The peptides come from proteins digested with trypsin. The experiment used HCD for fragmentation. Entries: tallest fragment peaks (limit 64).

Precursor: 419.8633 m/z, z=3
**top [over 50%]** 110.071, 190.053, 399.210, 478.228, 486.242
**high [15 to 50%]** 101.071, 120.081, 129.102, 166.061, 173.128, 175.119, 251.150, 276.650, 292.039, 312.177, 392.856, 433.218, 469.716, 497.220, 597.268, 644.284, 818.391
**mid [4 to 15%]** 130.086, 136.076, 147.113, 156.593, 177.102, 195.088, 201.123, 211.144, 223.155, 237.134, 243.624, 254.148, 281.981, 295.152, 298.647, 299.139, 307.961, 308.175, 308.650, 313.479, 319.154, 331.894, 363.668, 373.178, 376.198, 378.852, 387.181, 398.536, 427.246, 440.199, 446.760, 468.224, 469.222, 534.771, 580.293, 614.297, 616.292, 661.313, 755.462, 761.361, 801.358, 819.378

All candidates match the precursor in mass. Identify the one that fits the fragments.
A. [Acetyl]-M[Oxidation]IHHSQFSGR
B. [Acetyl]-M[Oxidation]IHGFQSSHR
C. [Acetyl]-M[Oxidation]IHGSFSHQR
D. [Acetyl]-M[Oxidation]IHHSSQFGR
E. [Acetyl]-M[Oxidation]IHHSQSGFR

B, sequence [Acetyl]-M[Oxidation]IHGFQSSHR. Matched fragment ions of the b and y series: 6 for A, 15 for B, 8 for C, 6 for D and 6 for E.

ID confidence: firm
Fragment assignments: 101.07 [immonium Q], 110.07 [immonium H], 120.08 [immonium F], 156.59 [y2++], 175.12 [y1], 190.05 [b1], 195.09 [int. HG], 223.16 [int. IH-CO], 243.62 [y4++], 251.15 [int. IH], 295.15 [y2-NH3], 298.65 [y5-H2O++], 299.14 [y5-NH3++], 312.18 [y2], 319.15 [y8+++], 376.20 [b3-CH4SO], 399.21 [y3], 433.22 [b4-CH4SO], 440.20 [b3], 469.22 [y4-NH3], 469.72 [y8-NH3++], 478.23 [y8++], 486.24 [y4], 497.22 [b4], 534.77 [y9++], 597.27 [y5-NH3], 614.30 [y5], 616.29 [a5], 644.28 [b5], 761.36 [y6], 801.36 [y7-NH3], 818.39 [y7]